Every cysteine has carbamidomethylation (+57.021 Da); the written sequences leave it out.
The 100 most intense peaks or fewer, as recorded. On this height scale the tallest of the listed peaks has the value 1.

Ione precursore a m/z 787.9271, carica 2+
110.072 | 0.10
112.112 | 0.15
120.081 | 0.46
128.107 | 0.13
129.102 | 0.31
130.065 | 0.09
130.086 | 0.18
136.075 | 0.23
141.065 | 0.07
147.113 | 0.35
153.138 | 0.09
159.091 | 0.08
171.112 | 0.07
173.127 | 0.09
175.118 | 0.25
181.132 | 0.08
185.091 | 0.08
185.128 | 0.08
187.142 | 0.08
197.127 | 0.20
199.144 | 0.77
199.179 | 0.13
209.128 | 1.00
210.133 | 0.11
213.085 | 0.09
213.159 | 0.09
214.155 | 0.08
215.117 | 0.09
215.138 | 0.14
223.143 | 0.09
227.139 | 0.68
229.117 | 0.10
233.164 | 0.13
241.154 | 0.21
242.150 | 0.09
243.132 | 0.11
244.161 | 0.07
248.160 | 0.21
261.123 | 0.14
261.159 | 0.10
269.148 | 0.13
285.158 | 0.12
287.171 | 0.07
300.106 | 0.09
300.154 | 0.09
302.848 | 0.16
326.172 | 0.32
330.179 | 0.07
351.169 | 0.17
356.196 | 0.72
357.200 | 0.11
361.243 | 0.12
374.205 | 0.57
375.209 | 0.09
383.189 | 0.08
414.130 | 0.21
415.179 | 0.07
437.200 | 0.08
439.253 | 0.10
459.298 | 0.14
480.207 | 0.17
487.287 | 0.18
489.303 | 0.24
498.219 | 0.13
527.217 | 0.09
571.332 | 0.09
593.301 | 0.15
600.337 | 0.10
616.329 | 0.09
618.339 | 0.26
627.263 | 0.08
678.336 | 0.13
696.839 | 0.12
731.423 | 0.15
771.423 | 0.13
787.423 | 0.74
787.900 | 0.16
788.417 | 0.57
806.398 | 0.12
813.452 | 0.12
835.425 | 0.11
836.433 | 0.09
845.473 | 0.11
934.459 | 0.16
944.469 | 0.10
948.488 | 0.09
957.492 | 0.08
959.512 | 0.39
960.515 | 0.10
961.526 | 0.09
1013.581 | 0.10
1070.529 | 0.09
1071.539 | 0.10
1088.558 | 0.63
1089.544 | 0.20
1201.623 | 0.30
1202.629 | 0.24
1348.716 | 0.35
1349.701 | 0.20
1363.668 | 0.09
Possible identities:
1. (+26.02)-ISFLENNLEQLTK | probable, 90%
Backbone bonds with an ion: 11 of 12
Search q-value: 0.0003
Observed mass: 1573.840 Da
Peak labels: 112.112: a1, 120.081: immonium F, 129.102: y1-H2O, 130.086: y1-NH3, 147.113: y1, 187.142: internal LT-CO, 197.127: internal LT-H2O, 199.144: a2, 209.128: b2-H2O, 210.133: b2-H2O isotope, 214.155: internal QL-CO, 215.138: internal LT, 227.139: b2, 233.164: internal FL-CO, 242.150: internal QL, 243.132: internal LE, 248.160: y2, 261.159: internal FL, 356.196: b3-H2O, 357.200: b3-H2O isotope, 361.243: y3, 374.205: b3, 375.209: b3 isotope, 459.298: a4, 487.287: b4, 489.303: y4, 600.337: y5-H2O, 616.329: b5, 618.339: y5, 731.423: y6, 845.473: y7, 957.492: b8, 959.512: y8, 960.515: y8 isotope, 961.526: y8 2nd isotope, 1070.529: y9-H2O, 1071.539: y9-NH3, 1088.558: y9, 1201.623: y10, 1202.629: y10 isotope, 1348.716: y11

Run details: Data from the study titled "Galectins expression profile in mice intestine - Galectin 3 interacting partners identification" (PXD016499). Sample: Mus musculus. Recorded for this sample: strain: C57BL/6; material: jejunum enterocytes. Protease: trypsin. Fragmentation by HCD.